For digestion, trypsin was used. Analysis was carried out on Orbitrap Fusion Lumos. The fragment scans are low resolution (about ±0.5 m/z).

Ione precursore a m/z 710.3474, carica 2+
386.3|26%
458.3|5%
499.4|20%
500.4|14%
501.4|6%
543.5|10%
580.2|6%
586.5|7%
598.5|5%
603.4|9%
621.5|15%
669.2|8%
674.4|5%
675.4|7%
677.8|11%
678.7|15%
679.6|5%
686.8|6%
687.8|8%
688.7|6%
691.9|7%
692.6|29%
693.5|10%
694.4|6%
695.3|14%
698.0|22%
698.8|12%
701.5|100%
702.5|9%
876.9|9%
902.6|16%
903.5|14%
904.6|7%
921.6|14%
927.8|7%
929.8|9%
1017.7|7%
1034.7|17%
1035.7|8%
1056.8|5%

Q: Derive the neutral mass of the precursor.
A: The neutral mass is 1418.680 Da, from (m/z − 1.00728) × 2.

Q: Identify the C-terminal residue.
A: R, that is, arginine.

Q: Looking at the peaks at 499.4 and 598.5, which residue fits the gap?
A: The gap amounts to 99.1; the matching residue is valine (V) at residue mass 99.1.

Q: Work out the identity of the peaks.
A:
386.3  y3
499.4  y4
598.5  y5
1056.8  y10
580.2  b5
921.6  b9
1034.7  b10
1017.7  b10-NH3
701.5  parent-H2O++
1035.7  b10 13C

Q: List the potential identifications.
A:
- EAYESGNAVLPNR, probability 99%